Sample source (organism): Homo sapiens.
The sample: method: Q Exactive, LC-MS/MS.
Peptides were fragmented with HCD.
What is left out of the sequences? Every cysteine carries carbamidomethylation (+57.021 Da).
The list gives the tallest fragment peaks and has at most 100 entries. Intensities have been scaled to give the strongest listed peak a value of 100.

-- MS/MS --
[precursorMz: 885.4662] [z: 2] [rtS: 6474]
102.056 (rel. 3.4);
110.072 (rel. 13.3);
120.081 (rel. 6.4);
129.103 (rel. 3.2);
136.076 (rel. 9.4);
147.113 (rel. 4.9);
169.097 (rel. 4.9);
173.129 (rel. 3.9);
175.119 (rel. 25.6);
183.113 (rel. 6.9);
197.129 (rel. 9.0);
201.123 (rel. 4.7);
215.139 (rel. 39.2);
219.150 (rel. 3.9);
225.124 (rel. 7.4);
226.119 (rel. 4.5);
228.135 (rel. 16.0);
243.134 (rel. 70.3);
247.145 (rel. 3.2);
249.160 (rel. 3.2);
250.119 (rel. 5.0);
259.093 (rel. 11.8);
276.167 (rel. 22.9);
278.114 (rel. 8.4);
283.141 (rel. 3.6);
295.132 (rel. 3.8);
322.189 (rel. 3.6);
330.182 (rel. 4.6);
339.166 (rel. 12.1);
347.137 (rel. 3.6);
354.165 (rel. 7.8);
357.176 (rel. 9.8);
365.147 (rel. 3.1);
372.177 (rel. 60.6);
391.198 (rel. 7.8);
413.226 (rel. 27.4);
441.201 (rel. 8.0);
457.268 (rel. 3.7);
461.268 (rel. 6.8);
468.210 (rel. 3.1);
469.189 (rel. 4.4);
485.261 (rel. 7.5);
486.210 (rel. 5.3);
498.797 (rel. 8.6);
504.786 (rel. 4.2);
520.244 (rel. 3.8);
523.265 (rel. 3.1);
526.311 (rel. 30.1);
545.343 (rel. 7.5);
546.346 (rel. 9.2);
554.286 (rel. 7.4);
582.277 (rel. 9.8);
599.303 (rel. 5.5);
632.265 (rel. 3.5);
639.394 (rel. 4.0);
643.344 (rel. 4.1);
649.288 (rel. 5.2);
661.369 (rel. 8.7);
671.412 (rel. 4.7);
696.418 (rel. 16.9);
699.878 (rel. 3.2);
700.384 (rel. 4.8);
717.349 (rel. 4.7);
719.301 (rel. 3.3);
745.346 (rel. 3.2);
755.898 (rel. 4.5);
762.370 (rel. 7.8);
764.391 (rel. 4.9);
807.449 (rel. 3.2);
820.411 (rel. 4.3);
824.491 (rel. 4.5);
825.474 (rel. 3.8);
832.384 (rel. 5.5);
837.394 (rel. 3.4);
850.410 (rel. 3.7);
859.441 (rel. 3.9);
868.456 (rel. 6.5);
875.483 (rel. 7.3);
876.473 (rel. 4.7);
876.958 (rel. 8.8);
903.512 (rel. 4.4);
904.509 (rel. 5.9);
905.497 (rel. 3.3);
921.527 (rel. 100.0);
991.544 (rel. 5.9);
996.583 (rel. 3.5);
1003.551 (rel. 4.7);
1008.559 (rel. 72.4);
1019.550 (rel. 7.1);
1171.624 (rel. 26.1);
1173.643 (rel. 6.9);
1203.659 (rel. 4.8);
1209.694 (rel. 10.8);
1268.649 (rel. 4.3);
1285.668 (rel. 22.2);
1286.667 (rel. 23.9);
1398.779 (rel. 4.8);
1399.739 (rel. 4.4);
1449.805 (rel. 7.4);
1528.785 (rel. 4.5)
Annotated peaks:
- y8, 921.527
- y9, 1008.559
- b2, 243.134
- b3, 372.177
- a2, 215.139
- y4, 526.311
- y3, 413.226
- y10, 1171.624
- y1, 175.119
- y11 isotope, 1286.667
- y2, 276.167
- y11, 1285.668
- y6, 696.418
- int(LN), 228.135
- Imm-H, 110.072
- int(ELN-H2O), 339.166
- int(EE), 259.093
- b5-NH3, 582.277
- int(ELN), 357.176
- Imm-Y, 136.076
- parent-NH3^2, 876.958
- int(NY), 278.114
- int(LNY), 391.198
- b6, 762.370
- b3-H2O, 354.165
- b4, 485.261
- b2-H2O, 225.124
- y8^2, 461.268
- y8-NH3, 904.509
- b5, 599.303
- int(NY-CO), 250.119
- y12^2 isotope, 700.384
- int(PQ), 226.119
- y8-H2O, 903.512
- y14-NH3^2, 820.411
- y11-NH3, 1268.649
- y9^2, 504.786
- y5, 639.394
- int(ELNY), 520.244
- a4, 457.268
- int(PQG), 283.141
- int(NYS-H2O), 347.137
- Imm-E, 102.056
- b6-NH3, 745.346
- y12^2, 699.878
- y7-NH3, 807.449
- int(NYS), 365.147
Candidate: IEELNYSPQGILHTR
Confidence: confident
Mods: none | Chemical formula: C78H124N22O25 | Calculated monoisotopic mass: 1768.9108 Da | Backbone bonds with an ion: 12 of 14 | Source protein: Aldehyde oxidase (AOX1, Q06278) | Protein's organism: Homo sapiens | Measured neutral mass: 1768.918 Da